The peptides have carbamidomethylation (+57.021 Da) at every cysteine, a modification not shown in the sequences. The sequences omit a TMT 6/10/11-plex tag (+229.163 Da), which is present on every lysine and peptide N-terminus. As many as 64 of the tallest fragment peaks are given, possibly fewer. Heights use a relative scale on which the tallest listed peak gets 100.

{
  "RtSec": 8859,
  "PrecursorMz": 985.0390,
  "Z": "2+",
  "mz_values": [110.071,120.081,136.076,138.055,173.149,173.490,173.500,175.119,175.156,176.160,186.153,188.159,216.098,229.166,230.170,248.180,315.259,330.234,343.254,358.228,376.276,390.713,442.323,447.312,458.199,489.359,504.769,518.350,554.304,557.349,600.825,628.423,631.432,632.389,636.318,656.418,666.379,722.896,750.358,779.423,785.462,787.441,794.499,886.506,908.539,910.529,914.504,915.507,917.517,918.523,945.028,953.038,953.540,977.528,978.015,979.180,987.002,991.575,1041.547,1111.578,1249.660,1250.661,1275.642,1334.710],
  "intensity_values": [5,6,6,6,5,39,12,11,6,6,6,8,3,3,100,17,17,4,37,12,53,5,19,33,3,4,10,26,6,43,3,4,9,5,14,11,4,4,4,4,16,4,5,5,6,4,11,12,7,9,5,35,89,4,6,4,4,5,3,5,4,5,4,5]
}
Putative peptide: LVDVEEM(+15.99)NYLAAK (very strong)
Modifications: oxidation on M7; Elemental formula: C82[13C]8H147N17[15N]2O27S; Monoisotopic mass: 1968.0644 Da; Intensity explained: 56%; Organism: Sus scrofa; Measured neutral mass: 1968.063 Da
Annotation:
  376.276 y1
  447.312 y2
  518.350 y3
  631.432 y4
  794.499 y5
  908.539 y6
  343.254 b1
  442.323 b2
  557.349 b3
  656.418 b4
  785.462 b5
  914.504 b6
  991.575 y7-CH4SO
  1249.660 y9-CH4SO
  1111.578 b8-CH4SO
  315.259 a1
  628.423 a4
  886.506 a6
  953.038 precursor-CH4SO++
  136.076 imm(Y)
  230.170 intact tag
  915.507 b6 iso1
  1250.661 y9-CH4SO iso1

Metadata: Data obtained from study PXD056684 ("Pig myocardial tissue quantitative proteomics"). Sample organism: Sus scrofa domesticus. Conditions of this sample: strain: Large White; material: myocardial tissue. Protein cleavage by trypsin. The mass spectrometer used was Orbitrap Fusion, with HCD as the fragmentation method.